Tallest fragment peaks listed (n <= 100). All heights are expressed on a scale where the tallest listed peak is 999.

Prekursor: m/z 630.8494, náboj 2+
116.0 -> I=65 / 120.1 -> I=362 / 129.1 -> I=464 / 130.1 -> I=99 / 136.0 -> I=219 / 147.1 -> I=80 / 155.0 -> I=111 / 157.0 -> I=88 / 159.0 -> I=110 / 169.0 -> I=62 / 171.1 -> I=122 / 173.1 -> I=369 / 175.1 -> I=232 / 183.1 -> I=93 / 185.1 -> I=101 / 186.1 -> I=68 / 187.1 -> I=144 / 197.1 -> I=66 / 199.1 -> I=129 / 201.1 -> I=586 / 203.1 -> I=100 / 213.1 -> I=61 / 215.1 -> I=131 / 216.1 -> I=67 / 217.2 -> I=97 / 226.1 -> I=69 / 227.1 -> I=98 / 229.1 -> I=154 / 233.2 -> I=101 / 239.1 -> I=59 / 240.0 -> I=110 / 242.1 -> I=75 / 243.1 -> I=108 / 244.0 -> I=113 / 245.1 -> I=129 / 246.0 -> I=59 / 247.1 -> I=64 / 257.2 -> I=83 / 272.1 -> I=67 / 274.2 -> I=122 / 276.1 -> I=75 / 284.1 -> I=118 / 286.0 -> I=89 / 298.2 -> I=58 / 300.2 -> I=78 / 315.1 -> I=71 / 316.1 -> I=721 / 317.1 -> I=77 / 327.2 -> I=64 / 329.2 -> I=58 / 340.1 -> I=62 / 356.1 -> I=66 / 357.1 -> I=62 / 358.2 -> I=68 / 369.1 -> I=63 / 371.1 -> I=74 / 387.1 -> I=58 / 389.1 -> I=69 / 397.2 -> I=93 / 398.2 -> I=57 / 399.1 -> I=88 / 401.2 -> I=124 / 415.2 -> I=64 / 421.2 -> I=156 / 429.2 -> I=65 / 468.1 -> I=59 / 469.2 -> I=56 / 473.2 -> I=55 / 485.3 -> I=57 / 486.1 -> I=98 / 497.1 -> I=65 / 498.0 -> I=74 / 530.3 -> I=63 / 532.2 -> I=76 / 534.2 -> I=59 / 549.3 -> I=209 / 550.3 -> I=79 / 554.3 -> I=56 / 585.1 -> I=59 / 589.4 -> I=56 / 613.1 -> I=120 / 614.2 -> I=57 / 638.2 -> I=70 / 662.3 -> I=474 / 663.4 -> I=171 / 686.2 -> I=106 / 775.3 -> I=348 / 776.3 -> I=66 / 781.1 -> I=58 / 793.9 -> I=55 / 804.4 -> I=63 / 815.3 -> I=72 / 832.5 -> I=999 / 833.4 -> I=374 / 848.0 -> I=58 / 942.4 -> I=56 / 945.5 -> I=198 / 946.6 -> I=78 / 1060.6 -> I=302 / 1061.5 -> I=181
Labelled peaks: 120.1 -> imm F, 157.0 -> y1-H2O, 173.1 -> a2, 175.1 -> y1, 183.1 -> b2-H2O, 201.1 -> b2, 257.2 -> y2-NH3, 274.2 -> y2, 298.2 -> b3-H2O, 316.1 -> b3, 401.2 -> a4, 421.2 -> y3, 429.2 -> b4, 468.1 -> b5-H2O, 473.2 -> y8^2+, 486.1 -> b5, 532.2 -> y4-NH3, 549.3 -> y4, 550.3 -> y4 isotope, 662.3 -> y5, 663.4 -> y5 isotope, 775.3 -> y6, 776.3 -> y6 isotope, 832.5 -> y7, 833.4 -> y7 isotope, 945.5 -> y8, 946.6 -> y8 isotope, 1060.6 -> y9, 1061.5 -> y9 isotope
Candidate sequences:
1) AEDLGLLQFVR (prob. 0.99)
Chemical formula: C57H93N15O17
Calculated mass: 1259.6874 Da
Share of listed intensity explained: 52%
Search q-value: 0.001
Protein match: Polyunsaturated fatty acid lipoxygenase ALOX12 (ALOX12, P18054)
Organism: Homo sapiens
Observed mass: 1259.684 Da
Cleavage: one end was not made by the enzyme
Stretches of unproven order: A1-E2

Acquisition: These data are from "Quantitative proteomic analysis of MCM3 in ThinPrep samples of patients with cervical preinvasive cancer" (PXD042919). The analysed material came from Homo sapiens. Conditions of this sample: material: cervical cytology cells (ThinPrep liquid-based sample); method: Orbitrap Fusion Lumos, DDA. The digesting enzyme was trypsin. Fragment masses are of low resolution, good to about 0.5 m/z.